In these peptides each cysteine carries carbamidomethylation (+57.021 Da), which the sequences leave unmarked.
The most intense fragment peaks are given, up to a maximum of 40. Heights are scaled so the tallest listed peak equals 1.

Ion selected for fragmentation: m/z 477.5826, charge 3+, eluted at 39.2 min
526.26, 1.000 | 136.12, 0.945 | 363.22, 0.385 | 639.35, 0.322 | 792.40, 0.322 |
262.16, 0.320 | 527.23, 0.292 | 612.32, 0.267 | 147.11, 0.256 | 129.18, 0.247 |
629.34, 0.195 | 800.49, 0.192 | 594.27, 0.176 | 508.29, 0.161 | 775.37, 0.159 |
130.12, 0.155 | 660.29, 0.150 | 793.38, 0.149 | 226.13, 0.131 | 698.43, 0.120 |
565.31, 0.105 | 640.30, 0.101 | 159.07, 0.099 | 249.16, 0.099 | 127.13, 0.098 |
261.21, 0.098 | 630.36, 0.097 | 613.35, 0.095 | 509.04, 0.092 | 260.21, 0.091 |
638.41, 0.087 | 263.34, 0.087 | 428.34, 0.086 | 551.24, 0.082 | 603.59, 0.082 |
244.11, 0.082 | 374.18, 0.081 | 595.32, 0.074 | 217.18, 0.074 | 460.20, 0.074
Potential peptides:
  KLWSNYLYTDK | confident, 99%
Mass error: +1.3 ppm; Bond coverage: 7 of 10; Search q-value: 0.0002; Organism: Homo sapiens; Observed mass: 1429.726 Da
Fragment ions: 147.11 is y1, 262.16 is y2, 363.22 is y3, 526.26 is y4, 639.35 is y5, 428.34 is b3, 629.34 is b5, 792.40 is b6, 244.11 is y2-H2O, 508.29 is y4-H2O, 612.32 is b5-NH3, 136.12 is immonium Y, 159.07 is immonium W, 527.23 is y4 13C, 613.35 is b5-NH3 13C, 630.36 is b5 13C, 640.30 is y5 13C, 793.38 is b6 13C

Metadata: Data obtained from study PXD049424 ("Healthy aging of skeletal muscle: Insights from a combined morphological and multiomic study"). This sample is of Homo sapiens origin. Experimental condition: material: skeletal muscle biopsy; clinical group: healthy (no neuromuscular disorder); extract: whole tissue protein lysate, tryptic digest. The sample was digested using trypsin. Mass spectrometer Orbitrap Fusion Lumos, fragmentation HCD. Fragment masses are of low resolution, good to about 0.5 m/z.